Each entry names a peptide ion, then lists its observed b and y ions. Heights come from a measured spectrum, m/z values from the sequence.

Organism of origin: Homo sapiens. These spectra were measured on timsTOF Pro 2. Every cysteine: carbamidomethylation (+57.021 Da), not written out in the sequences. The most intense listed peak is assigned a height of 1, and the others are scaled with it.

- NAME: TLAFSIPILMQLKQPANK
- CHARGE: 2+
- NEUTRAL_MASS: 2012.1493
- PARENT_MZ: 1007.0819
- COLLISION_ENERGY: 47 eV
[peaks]
• 429.246 = 1.00 "y4"
• 433.245 = 0.35 "b4"
• 520.277 = 0.51 "b5"
• 557.304 = 0.49 "y5"
• 633.361 = 0.49 "b6"
• 685.399 = 0.47 "y6"
• 798.483 = 0.56 "y7"
• 926.542 = 0.37 "y8"
• 956.582 = 0.37 "b9"
• 1057.582 = 0.54 "y9"
• 1170.666 = 0.35 "y10"
• 1283.750 = 0.32 "y11"
• 1328.765 = 0.29 "b12"
• 1380.803 = 0.79 "y12"
• 1456.860 = 0.09 "b13"
• 1584.918 = 0.22 "b14"

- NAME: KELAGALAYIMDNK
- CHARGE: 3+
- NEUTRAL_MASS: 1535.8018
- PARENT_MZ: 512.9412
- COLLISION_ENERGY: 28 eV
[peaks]
• 261.156 = 0.71 "y2"
• 376.183 = 0.39 "y3"
• 507.223 = 0.20 "y4"
• 570.325 = 0.42 "b6"
• 620.307 = 0.90 "y5"
• 683.409 = 0.44 "b7"
• 754.446 = 1.00 "b8"
• 783.371 = 0.60 "y6"
• 854.408 = 0.60 "y7"
• 967.492 = 0.43 "y8"

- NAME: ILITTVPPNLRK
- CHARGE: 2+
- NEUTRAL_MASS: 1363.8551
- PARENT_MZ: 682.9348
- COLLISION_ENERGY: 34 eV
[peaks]
• 340.259 = 0.27 "b3"
• 416.298 = 0.23 "y3"
• 441.307 = 0.27 "b4"
• 542.355 = 0.02 "b5"
• 627.394 = 0.14 "y5"
• 724.446 = 1.00 "y6"
• 823.515 = 0.20 "y7"
• 924.562 = 0.20 "y8"
• 1025.610 = 0.20 "y9"
• 1138.694 = 0.14 "y10"

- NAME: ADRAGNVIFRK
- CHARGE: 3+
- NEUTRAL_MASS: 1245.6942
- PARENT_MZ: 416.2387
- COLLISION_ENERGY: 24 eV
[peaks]
• 282.187 = 0.15 "y4(2+)"
• 293.141 = 0.16 "b6(2+)"
• 303.214 = 0.16 "y2"
• 331.721 = 0.23 "y5(2+)"
• 342.675 = 0.16 "b7(2+)"
• 343.172 = 0.12 "b3"
• 399.217 = 0.14 "b8(2+)"
• 417.253 = 0.07 "y7(2+)"
• 450.282 = 1.00 "y3"
• 452.772 = 0.18 "y8(2+)"
• 471.231 = 0.42 "b5"
• 530.822 = 0.20 "y9(2+)"
• 563.366 = 0.61 "y4"
• 585.274 = 0.83 "b6"
• 588.336 = 0.17 "y10(2+)"
• 662.435 = 0.08 "y5"
• 684.342 = 0.44 "b7"
• 776.478 = 0.07 "y6"
• 797.426 = 0.10 "b8"

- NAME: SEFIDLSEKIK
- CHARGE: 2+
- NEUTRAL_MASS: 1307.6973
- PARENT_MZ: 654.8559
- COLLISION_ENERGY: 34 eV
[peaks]
• 364.150 = 1.00 "b3"
• 604.366 = 0.59 "y5"
• 717.451 = 0.78 "y6"
• 832.477 = 0.59 "y7"
• 921.420 = 0.39 "b8"
• 945.562 = 0.60 "y8"
• 1049.515 = 0.28 "b9"
• 1092.630 = 0.36 "y9"
• 1162.599 = 0.09 "b10"

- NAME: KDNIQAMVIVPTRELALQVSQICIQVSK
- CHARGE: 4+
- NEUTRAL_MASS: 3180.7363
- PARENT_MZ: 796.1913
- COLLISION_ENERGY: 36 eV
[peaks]
• 450.734 = 0.72 "b8(2+)"
• 461.272 = 0.61 "y4"
• 556.810 = 0.77 "b10(2+)"
• 574.356 = 0.51 "y5"
• 599.315 = 0.42 "b5"
• 733.911 = 0.74 "b13(2+)"
• 734.387 = 0.84 "y6"
• 798.432 = 0.18 "b14(2+)"
• 847.471 = 0.87 "y7"
• 900.461 = 1.00 "b8"
• 947.035 = 0.39 "b17(2+)"
• 975.529 = 0.44 "y8"
• 1011.064 = 0.72 "b18(2+)"
• 1013.545 = 0.53 "b9"
• 1035.572 = 0.45 "y18(2+)"
• 1060.599 = 0.47 "b19(2+)"
• 1062.561 = 0.47 "y9"
• 1085.107 = 0.60 "y19(2+)"
• 1104.115 = 0.31 "b20(2+)"
• 1112.613 = 0.24 "b10"
• 1161.630 = 0.44 "y10"

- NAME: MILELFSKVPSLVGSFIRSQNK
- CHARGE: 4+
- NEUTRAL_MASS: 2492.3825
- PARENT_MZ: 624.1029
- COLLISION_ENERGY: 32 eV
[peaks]
• 245.132 = 0.65 "b2"
• 261.156 = 0.59 "y2"
• 358.216 = 0.71 "b3"
• 568.315 = 0.68 "y10(2+)"
• 600.343 = 0.43 "b5"
• 624.857 = 0.95 "y11(2+)"
• 668.373 = 0.68 "y12(2+)"
• 716.899 = 0.48 "y13(2+)"
• 766.433 = 0.94 "y14(2+)"
• 830.481 = 1.00 "y15(2+)"
• 834.443 = 0.45 "b7"
• 873.997 = 0.52 "y16(2+)"
• 874.986 = 0.58 "b16(2+)"
• 892.500 = 0.46 "y7"
• 1036.553 = 0.76 "y9"
• 1053.095 = 0.06 "b19(2+)"
• 1135.622 = 0.47 "y10"
• 1432.791 = 0.37 "y13"